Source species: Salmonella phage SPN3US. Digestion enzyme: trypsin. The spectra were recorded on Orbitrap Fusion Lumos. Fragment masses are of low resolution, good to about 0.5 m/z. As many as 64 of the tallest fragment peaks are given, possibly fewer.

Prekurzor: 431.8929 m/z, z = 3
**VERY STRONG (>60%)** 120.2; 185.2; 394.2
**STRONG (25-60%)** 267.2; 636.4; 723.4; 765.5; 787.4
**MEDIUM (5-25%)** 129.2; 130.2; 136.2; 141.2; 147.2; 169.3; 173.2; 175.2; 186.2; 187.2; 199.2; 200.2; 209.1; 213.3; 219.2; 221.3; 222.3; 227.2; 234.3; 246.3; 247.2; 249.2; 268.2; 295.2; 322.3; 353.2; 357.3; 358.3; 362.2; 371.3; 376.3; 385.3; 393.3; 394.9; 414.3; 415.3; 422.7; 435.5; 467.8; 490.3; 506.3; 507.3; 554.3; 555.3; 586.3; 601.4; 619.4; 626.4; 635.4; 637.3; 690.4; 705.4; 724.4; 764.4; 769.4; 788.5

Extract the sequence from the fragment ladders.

The precursor is at m/z 431.8929, its charge is 3+, and its neutral mass is 1292.657 Da.

y series read C-terminus first; origin at water plus a proton (19.018):
y1 147.2: +128.2 = K/Q
y2 234.3: +87.1 = S
y3 371.3: +137.0 = H
y5 619.4: +248.1 = tentatively F + T, or M(+15.99) + T, order unknown
y6 690.4: +71.0 = A
y7 787.4: +97.0 = P
Last y -> MH+ (whole peptide): 506.3 = a gap that this step does not resolve

b series from the N-terminal end, starting value H+ (1.007):
b2 213.3: +212.3 = tentatively D + P, or L/I + V, order unknown
b4 507.3: +294.0 = tentatively F + F, or F + M(+15.99), or M + Y, or M(+15.99) + M(+15.99), order unknown

These steps get as far as <212.3><294.0>PA<248.1>HS(K/Q), leaving the gaps open.

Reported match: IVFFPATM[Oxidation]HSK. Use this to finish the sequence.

IV accounts for the 212.3 gap (calc. 212.152).
FF accounts for the 294.0 gap (calc. 294.137).
TM[Oxidation] accounts for the 248.1 gap (calc. 248.083).
Whole peptide: calculated 1292.659 Da, measured 1292.657.

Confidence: near certain, 99%
Marked peaks: 120.2 is imm F, 394.2 is y7 2+, 185.2 is a2, 787.4 is y7, 213.3 is b2, 690.4 is y6, 619.4 is y5, 129.2 is y1-H2O, 507.3 is b4, 371.3 is y3, 147.2 is y1, 467.8 is y8 2+, 788.5 is y7 isotope, 234.3 is y2, 353.2 is y3-H2O, 601.4 is y5-H2O, 769.4 is y7-H2O